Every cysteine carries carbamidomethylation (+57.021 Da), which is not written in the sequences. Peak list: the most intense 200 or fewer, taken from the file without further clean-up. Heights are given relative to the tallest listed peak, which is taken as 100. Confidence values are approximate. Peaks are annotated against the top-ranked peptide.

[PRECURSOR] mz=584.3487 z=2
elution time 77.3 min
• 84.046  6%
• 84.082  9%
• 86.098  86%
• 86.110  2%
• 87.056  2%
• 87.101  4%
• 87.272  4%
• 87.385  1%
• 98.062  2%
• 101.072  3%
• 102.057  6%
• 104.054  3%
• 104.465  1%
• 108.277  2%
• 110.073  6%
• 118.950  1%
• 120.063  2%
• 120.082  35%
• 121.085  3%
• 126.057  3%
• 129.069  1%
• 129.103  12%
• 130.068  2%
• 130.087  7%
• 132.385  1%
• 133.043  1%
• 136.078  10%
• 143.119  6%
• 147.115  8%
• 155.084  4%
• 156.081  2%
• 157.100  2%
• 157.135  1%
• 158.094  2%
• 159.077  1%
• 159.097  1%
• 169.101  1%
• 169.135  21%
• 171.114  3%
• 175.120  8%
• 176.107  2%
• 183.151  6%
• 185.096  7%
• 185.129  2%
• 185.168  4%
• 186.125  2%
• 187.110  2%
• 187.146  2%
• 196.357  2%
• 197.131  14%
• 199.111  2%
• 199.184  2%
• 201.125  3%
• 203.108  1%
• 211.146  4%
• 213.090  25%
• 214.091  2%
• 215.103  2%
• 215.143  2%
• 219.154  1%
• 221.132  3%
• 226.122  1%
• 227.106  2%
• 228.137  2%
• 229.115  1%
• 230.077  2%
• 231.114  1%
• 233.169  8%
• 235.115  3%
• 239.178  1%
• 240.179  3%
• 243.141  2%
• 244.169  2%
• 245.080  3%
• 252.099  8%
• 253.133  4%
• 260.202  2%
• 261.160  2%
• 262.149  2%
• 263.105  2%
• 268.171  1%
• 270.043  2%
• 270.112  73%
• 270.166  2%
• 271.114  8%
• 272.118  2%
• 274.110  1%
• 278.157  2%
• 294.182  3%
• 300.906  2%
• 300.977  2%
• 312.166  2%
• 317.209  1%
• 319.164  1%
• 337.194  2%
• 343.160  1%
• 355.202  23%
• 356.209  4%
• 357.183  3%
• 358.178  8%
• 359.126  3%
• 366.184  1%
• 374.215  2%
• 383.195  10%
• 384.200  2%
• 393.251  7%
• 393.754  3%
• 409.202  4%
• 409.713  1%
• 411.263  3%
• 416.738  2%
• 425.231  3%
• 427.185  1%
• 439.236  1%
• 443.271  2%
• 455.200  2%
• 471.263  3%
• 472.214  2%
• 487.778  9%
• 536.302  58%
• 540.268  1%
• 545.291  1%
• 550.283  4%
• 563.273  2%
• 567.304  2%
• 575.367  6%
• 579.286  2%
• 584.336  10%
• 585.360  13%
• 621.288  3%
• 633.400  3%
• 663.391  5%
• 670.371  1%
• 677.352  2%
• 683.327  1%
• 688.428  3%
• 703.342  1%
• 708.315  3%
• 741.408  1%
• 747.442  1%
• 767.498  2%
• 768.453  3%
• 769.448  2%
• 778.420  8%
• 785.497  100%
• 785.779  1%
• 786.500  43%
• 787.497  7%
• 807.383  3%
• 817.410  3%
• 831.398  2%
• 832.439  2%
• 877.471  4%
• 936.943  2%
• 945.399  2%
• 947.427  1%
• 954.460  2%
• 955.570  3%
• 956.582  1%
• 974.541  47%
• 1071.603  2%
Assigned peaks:
y1 175.120
y2 262.149
y5 575.367
y7 785.497
y7++ 393.251
b2 213.090
b3 270.112
b4 383.195
y1-NH3 158.094
y7-H2O 767.498
b3-H2O 252.099
a2 185.096
a4 355.202
PITV internal 411.263
imm L/I 86.098
imm L/I M+1 87.101
b2 M+1 214.091
b3 M+1 271.114
b3 M+2 272.118
a4 M+1 356.209
b4 M+1 384.200
y7++ M+1 393.754
y7 M+1 786.500
y7 M+2 787.497
Best match: DPGIPITVLSR
Confidence: 90%
Could also be: none
Modifications: none
Formula: C52H90N14O16
Precursor mass error: +14.5 ppm
Taxon: Homo sapiens
Termini: one end was not made by the enzyme
Residues the ladder does not order: D1-P2, P5-I6, T7-L9

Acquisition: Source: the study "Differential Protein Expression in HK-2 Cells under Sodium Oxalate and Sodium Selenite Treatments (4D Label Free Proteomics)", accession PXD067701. The analysed material came from Homo sapiens. Conditions of this sample: strain: HK-2; material: cells. Digestion enzyme: trypsin. For these measurements the instrument was Q Exactive and fragmentation was done by HCD.